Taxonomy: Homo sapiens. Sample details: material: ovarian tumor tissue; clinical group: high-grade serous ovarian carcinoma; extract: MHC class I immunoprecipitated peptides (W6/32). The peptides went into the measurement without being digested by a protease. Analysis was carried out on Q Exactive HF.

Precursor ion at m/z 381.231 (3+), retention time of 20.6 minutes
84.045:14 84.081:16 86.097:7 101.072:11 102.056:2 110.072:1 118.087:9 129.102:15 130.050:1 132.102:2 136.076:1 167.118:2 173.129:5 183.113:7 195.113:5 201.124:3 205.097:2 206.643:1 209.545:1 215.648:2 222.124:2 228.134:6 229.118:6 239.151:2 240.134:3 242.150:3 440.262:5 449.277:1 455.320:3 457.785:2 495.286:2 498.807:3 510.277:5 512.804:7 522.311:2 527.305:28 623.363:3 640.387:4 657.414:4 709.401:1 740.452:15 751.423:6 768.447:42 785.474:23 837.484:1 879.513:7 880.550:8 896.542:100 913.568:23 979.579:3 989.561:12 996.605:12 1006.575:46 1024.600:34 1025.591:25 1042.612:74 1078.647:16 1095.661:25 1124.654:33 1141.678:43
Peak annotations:
118.087  y1
206.643  b3++
527.305  b4
640.387  b5
768.447  b6
896.542  b7
1024.600  b8
512.804  b8++
228.134  y2-H2O
229.118  y2-NH3
239.151  b2-NH3
510.277  b4-NH3
623.363  b5-NH3
751.423  b6-NH3
879.513  b7-NH3
440.262  b7-NH3++
740.452  a6
996.605  a8
1141.678  prec
242.150  internal IQ
84.045  imm. Q-NH3
84.081  imm. K-NH3
86.097  imm. L/I
101.072  imm. Q
Match: RVRDIQKQV
Confidence in the match: confident
Modified residues: none
Monoisotopic mass: 1140.6727 Da
Explained intensity: 52%
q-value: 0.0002
Organism: Homo sapiens
Observed mass: 1140.671 Da